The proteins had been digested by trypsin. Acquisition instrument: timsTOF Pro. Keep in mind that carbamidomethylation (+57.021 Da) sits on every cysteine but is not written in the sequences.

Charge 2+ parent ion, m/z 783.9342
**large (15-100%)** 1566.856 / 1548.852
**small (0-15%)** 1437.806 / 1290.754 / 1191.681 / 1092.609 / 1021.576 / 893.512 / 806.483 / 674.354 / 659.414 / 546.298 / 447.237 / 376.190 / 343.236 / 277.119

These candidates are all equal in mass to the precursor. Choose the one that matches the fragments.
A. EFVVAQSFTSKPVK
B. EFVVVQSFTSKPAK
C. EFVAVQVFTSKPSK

A
Matching the b and y ions to the spectrum gives 13 for A, 6 for B and 9 for C.

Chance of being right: 99%
Peak annotations: 277.12 b2 | 343.24 y3 | 376.19 b3 | 546.30 b5 | 659.41 y6 | 674.35 b6 | 806.48 y7 | 893.51 y8 | 1021.58 y9 | 1092.61 y10 | 1191.68 y11 | 1290.75 y12 | 1437.81 y13 | 1566.86 parent